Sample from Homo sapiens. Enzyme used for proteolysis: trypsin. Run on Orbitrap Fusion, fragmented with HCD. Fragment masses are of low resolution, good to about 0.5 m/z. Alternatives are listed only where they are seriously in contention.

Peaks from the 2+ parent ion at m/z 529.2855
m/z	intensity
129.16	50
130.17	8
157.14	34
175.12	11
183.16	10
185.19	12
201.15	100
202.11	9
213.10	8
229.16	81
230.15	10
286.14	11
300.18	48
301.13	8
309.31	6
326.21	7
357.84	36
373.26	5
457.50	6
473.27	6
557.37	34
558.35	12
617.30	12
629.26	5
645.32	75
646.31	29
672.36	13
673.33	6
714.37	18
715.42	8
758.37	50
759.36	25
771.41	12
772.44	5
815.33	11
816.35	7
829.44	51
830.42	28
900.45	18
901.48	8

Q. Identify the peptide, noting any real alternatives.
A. DLALDGGLQR, firm

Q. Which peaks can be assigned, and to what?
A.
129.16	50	?
130.17	8	?
157.14	34	y1-H2O
175.12	11	y1
183.16	10	?
185.19	12	?
201.15	100	a2
202.11	9	?
213.10	8	?
229.16	81	b2
230.15	10	?
286.14	11	y2-NH3
300.18	48	b3
301.13	8	?
309.31	6	?
326.21	7	?
357.84	36	?
373.26	5	?
457.50	6	?
473.27	6	y4
557.37	34	?
558.35	12	?
617.30	12	?
629.26	5	?
645.32	75	y6
646.31	29	y6 M+1
672.36	13	?
673.33	6	?
714.37	18	?
715.42	8	?
758.37	50	y7
759.36	25	y7 M+1
771.41	12	?
772.44	5	?
815.33	11	?
816.35	7	?
829.44	51	y8
830.42	28	y8 M+1
900.45	18	?
901.48	8	?

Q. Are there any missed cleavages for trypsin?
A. Zero missed sites.